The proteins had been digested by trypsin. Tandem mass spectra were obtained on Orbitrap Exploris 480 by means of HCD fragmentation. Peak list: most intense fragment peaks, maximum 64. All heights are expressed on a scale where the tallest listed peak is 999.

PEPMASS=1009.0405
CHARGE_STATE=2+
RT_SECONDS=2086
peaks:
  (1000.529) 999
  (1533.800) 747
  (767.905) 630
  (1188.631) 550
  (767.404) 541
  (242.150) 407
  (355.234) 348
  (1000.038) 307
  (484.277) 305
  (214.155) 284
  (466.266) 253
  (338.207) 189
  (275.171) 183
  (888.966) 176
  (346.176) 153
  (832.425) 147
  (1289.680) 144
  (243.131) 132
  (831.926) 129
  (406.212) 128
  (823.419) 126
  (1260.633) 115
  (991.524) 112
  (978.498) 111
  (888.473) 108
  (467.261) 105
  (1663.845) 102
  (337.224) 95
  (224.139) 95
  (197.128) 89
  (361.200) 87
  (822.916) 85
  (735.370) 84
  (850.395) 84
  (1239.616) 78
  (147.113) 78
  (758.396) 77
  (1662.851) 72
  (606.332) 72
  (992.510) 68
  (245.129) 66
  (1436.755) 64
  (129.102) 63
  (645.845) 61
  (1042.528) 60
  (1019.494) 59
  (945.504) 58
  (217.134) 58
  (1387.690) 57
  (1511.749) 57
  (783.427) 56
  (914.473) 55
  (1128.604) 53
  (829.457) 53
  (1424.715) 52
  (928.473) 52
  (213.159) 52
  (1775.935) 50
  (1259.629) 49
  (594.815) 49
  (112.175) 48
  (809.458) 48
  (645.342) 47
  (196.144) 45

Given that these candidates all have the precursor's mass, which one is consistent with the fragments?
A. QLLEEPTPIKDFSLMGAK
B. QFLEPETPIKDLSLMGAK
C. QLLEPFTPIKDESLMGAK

Option C: QLLEPFTPIKDESLMGAK.

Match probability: 0.99
What each peak is: 129.102 y1-H2O, 147.113 y1, 214.155 a2, 217.134 int. PF-CO, 224.139 b2-H2O, 242.150 b2, 245.129 int. PF, 275.171 y3, 337.224 b3-H2O, 338.207 b3-NH3, 346.176 int. PFT, 355.234 b3, 406.212 y4, 466.266 b4-H2O, 484.277 b4, 594.815 y11++, 606.332 y6, 645.342 y12++, 645.845 y12++ M+1, 735.370 y7, 758.396 y14-H2O++, 767.404 y14++, 767.905 y14++ M+1, 822.916 y15-H2O++, 823.419 y15-NH3++, 829.457 b7, 831.926 y15++, 832.425 y15++ M+1, 850.395 y8, 888.473 y16++, 978.498 y9, 1000.038 prec-H2O++, 1000.529 prec-NH3++, 1188.631 y11, 1289.680 y12, 1436.755 y13, 1533.800 y14, 1662.851 y15, 1663.845 y15 M+1, 1775.935 y16